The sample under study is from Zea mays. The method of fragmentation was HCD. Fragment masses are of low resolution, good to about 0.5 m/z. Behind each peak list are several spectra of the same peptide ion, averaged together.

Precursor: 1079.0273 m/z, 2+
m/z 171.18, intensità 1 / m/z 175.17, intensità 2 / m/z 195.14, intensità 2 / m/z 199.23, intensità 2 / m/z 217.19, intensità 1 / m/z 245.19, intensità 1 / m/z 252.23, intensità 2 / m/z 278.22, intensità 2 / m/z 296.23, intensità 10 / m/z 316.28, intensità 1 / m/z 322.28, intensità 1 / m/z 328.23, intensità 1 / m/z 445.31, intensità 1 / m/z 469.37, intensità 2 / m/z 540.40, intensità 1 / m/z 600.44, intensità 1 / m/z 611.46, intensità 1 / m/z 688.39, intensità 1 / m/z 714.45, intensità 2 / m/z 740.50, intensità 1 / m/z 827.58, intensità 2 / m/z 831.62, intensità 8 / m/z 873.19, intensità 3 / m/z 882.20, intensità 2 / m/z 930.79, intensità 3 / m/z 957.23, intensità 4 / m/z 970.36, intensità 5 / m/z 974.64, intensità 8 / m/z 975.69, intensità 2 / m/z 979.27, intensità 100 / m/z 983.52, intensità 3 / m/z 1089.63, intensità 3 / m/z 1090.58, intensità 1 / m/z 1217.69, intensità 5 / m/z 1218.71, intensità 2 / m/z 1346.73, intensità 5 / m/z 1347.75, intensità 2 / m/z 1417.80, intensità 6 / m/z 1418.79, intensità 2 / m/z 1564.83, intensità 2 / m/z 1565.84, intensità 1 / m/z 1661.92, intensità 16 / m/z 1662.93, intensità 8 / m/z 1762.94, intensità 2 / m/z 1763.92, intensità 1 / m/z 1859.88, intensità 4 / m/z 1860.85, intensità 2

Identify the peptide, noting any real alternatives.
VTPPTPFAEQDFLNMFFR
P(correct): 0.99

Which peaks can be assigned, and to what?
y1 at 175.17, y2 at 322.28, y3 at 469.37, y4 at 600.44, y5 at 714.45, b7 at 740.50, y6 at 827.58, y13^2 at 831.62, y14-H2O^2 at 873.19, y14^2 at 882.20, y15^2 at 930.79, y7 at 974.64, y7 M+1 at 975.69, y16^2 at 979.27, y8 at 1089.63, y8 M+1 at 1090.58, y9 at 1217.69, y9 M+1 at 1218.71, y10 at 1346.73, y10 M+1 at 1347.75, y11 at 1417.80, y11 M+1 at 1418.79, y12 at 1564.83, y12 M+1 at 1565.84, y13 at 1661.92, y13 M+1 at 1662.93, y14 at 1762.94, y14 M+1 at 1763.92, y15 at 1859.88, y15 M+1 at 1860.85

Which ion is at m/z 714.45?
Identity of m/z 714.45: y5 - the last 5 residues (NMFFR), charge 1+.

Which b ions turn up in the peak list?
b7.

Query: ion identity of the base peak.
Peak m/z 979.27 -> y16^2: the last 16 residues (PPTPFAEQDFLNMFFR), charge 2+.

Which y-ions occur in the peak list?
y1, y2, y3, y4, y5, y6, y7, y8, y9, y10, y11, y12, y13, y14, y15 and y16.